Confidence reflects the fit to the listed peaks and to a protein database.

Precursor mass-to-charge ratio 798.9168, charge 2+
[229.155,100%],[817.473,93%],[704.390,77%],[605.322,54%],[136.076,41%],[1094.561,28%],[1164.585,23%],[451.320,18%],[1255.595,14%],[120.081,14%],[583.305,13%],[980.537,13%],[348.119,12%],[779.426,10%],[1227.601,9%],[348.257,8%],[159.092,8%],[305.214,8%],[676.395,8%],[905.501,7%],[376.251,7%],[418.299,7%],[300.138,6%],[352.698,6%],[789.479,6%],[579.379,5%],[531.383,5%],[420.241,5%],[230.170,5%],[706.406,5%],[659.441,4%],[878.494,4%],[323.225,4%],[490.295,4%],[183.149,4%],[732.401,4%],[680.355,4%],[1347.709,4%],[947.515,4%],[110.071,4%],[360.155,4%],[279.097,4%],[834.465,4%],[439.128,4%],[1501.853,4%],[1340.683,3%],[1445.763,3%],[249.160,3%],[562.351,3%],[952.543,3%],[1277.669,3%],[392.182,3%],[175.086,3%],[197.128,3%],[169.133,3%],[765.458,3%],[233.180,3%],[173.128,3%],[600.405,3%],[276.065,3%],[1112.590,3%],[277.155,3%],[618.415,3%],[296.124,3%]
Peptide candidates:
1. [+304.2071]-ANDVLYDC[+57.0215]LPL - 99%
Mods: a TMTpro tag on the N-terminus and carbamidomethylation on C8
Elemental formula: C65[13C]7H114N14[15N]2O22S
Calculated mass: 1595.8190 Da
Precursor error: +0.0 ppm
Share of listed intensity explained: 63%
Cleavages seen: 8 of 10
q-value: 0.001
Source protein: Long-chain fatty acid transport protein 1 (Slc27a1, P97849)
Residues: 281-291
Organism: Rattus norvegicus
Precursor neutral mass: 1595.819 Da
Specificity: one end was not made by the enzyme
Order not fixed by the main ion series: D7-C8, P10-L11
Ion assignments:
ion	m/z
y2	229.155
b1	376.251
b2	490.295
b3	605.322
b4	704.390
b5	817.473
b6	980.537
b8	1255.595
a1	348.257
a4	676.395
a5	789.479
a6	952.543
a8	1227.601
int(LY-CO)	249.160
int(DC[+57.0215])	276.065
int(LY)	277.155
int(YD)	279.097
int(LYD)	392.182
int(YDC[+57.0215])	439.128
Y immonium	136.076
whole tag	305.214

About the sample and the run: The material is from Rattus norvegicus. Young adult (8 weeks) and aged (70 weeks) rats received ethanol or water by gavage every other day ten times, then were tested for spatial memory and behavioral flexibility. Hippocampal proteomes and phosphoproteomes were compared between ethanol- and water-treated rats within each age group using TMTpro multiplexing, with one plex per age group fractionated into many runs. Conditions of this sample: material: hippocampus; time: aged (70 weeks old at start); tmt mix: ethanol gavage and water gavage rats; fraction: 18. Digestion was done with trypsin. Acquisition was done on Q Exactive HF.